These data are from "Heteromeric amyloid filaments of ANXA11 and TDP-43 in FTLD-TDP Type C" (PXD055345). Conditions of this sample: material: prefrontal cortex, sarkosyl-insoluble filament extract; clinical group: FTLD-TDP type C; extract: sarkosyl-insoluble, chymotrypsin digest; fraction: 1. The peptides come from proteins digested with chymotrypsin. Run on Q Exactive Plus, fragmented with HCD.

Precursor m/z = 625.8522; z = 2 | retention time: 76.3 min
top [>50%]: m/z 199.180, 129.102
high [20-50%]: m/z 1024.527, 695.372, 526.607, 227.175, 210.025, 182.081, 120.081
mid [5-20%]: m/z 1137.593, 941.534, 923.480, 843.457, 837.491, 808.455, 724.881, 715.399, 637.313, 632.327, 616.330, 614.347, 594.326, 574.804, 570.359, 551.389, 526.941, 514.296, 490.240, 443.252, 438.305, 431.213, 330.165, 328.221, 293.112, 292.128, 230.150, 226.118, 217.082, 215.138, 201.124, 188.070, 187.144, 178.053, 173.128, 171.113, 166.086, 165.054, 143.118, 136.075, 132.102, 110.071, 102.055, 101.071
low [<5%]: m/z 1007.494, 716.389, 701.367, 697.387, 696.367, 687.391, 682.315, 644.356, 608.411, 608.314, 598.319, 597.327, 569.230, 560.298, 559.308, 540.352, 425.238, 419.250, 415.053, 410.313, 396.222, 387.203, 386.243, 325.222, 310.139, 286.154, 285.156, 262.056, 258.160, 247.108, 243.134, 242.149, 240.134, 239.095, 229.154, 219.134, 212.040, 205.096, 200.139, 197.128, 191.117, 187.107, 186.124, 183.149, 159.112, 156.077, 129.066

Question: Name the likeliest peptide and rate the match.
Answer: ILTDITKGVQY
Probability correct: 99%

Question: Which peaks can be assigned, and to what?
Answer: 101.071: immonium Q | 136.075: immonium Y | 182.081: y1 | 199.180: a2 | 227.175: b2 | 285.156: int(GVQ) | 292.128: y2-H2O | 293.112: y2-NH3 | 310.139: y2 | 328.221: b3 | 330.165: int(LTD) | 396.222: y7-NH3^2 | 425.238: b4-H2O | 431.213: int(TDIT) | 443.252: b4 | 594.326: y5 | 695.372: y6 | 808.455: y7 | 923.480: y8 | 1007.494: y9-NH3 | 1024.527: y9

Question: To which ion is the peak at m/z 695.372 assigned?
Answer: The m/z 695.372 peak is y6, meaning the last 6 residues (TKGVQY), charge 1+.

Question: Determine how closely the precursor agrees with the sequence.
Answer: Calculated m/z: 625.8532; error: -1.6 ppm.

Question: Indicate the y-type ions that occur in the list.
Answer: y1, y2, y5, y6, y7, y8 and y9.

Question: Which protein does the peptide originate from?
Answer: Elongation factor 2 (EEF2, P13639), residues 661 to 671.